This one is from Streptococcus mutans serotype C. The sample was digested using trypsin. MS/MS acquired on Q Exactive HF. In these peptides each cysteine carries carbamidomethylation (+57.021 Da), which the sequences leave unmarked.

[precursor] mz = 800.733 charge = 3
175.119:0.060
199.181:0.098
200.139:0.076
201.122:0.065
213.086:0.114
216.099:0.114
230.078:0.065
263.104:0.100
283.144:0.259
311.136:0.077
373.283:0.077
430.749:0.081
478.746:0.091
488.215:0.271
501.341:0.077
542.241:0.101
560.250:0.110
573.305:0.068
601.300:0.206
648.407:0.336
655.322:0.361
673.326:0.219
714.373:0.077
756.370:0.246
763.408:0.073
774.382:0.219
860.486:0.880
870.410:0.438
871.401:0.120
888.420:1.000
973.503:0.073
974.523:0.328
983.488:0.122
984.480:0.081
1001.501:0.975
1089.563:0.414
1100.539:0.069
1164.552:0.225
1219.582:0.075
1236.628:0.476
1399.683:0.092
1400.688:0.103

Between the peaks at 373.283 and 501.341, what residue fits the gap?
Gap 128.058: glutamine (Q), residue mass 128.059.

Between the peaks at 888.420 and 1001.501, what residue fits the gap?
Gap 113.081: leucine or isoleucine (L/I), residue mass 113.084.

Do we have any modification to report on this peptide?
No, none.

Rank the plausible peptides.
FTHSSITNIYFDNPDFQLIK
Confidence in the match: secure

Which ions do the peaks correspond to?
373.28 y3; 501.34 y4; 648.41 y5; 860.49 y7; 430.75 y7++; 974.52 y8; 1089.56 y9; 1236.63 y10; 1399.68 y11; 560.25 b5; 673.33 b6; 774.38 b7; 888.42 b8; 1001.50 b9; 1164.55 b10; 1219.58 y10-NH3; 542.24 b5-H2O; 655.32 b6-H2O; 756.37 b7-H2O; 870.41 b8-H2O; 871.40 b8-NH3; 983.49 b9-H2O; 984.48 b9-NH3; 973.50 a9; 201.12 internal SI; 213.09 internal PD; 216.10 internal TN; 230.08 internal DN; 263.10 internal FD; 283.14 internal YF-CO; 311.14 internal YF; 488.22 internal PDFQ; 601.30 internal PDFQL; 1400.69 y11 iso1